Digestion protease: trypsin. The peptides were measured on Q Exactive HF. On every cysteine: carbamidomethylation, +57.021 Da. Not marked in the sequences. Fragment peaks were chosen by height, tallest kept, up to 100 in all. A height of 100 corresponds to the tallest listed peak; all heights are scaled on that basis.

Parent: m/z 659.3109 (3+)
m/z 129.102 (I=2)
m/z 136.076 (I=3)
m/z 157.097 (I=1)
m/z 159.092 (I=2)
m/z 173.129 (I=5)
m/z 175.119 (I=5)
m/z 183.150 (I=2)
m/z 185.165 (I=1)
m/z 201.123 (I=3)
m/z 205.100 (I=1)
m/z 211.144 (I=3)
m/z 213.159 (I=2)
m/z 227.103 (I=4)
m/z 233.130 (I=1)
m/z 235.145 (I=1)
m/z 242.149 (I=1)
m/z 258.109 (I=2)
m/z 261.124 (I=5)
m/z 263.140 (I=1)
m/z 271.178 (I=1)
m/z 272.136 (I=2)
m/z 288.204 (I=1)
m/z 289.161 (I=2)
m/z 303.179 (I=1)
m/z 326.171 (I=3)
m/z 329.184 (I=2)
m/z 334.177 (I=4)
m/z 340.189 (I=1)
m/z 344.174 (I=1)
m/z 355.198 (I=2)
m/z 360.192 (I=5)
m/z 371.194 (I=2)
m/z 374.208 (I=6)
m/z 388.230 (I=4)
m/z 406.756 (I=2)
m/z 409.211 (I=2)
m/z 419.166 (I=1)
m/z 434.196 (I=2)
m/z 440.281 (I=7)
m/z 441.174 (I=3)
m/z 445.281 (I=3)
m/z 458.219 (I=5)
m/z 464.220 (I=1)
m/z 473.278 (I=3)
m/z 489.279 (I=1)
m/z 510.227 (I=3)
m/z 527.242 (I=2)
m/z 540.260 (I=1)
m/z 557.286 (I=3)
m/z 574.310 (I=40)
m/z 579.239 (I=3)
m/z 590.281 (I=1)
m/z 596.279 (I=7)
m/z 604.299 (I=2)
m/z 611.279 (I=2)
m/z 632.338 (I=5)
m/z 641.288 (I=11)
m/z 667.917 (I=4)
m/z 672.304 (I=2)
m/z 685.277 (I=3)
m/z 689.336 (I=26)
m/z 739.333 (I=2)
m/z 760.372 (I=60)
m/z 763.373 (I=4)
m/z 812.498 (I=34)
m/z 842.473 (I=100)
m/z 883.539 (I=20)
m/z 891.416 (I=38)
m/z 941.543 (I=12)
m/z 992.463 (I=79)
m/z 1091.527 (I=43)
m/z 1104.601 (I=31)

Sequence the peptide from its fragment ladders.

Charge 3+ and m/z 659.3109 put the neutral mass of the precursor at 1974.911 Da.

The y ions, taken from the C-terminus, build up from water plus a proton (19.018):
y1 175.119: +156.101 = R
y2 289.161: +114.042 = N
y3 388.230: +99.069 = V
y4 574.310: +186.080 = W
y5 689.336: +115.026 = D
y6 760.372: +71.036 = A
y7 891.416: +131.044 = M
y8 992.463: +101.047 = T
y9 1091.527: +99.064 = V
MH+ - last y ion: 884.39 = a gap, not read here

b series, reading in from the N-terminus, initial value a proton (1.007):
b2 201.123: +200.116 = a gap, perhaps L/I + S, or T + V
b3 329.184: +128.061 = Q
b4 458.219: +129.035 = E

Given the precursor mass, the b ion at 458.219 and the y ion at 1091.527 break bonds that are 427.18 apart: a gap, not read here

From these steps alone: [200.116]QE[427.18]VTMADWVNR.

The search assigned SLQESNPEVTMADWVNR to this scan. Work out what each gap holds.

SL weighs 200.116, for the gap of 200.116.
SNPE weighs 427.170, for the gap of 427.18.
Its calculated mass is 1974.911 Da, and the precursor gives 1974.911.

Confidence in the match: 0.99
Peak annotations: immonium W (159.092); a2 (173.129); y1 (175.119); b2 (201.123); internal PE (227.103); internal LQ (242.149); internal QE (258.109); y2-NH3 (272.136); y2 (289.161); internal PEV (326.171); b3 (329.184); internal LQE (371.194); y3 (388.230); b4 (458.219); b5-H2O (527.242); y4-NH3 (557.286); y4 (574.310); b6-H2O (641.288); y5-NH3 (672.304); y5 (689.336); b7-NH3 (739.333); y6 (760.372); y7 (891.416); y8 (992.463); y9 (1091.527)